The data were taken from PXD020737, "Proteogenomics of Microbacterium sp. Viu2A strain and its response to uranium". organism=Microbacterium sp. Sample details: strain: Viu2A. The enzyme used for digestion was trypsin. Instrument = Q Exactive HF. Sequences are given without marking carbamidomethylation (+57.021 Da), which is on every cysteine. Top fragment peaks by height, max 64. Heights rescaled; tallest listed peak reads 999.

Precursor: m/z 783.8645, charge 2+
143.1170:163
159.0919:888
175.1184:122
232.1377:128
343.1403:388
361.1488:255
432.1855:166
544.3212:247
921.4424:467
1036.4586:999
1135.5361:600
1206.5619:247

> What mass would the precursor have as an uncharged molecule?
1565.714 Da, from (m/z − 1.00728) × 2.

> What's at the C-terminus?
Arginine, R.

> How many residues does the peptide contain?
A total of 15 residues.

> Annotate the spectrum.
175.1184 is y1 +R, 232.1377 is y2 +G, 544.3212 is y6, 921.4424 is y9 +FDD, 1036.4586 is y10 +D, 1135.5361 is y11 +V, 1206.5619 is y12 +A, 361.1488 is b3 +SSW, 432.1855 is b4 +A, 343.1403 is b3-H2O, 159.0919 is imm(W)

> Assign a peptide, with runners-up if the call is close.
SSWAVDFDDAGAIGR - high, 99%

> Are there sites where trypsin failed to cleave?
There are none.

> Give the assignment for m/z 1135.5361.
The identity of the m/z 1135.5361 peak is y11: the last 11 residues (VDFDDAGAIGR), charge 1+.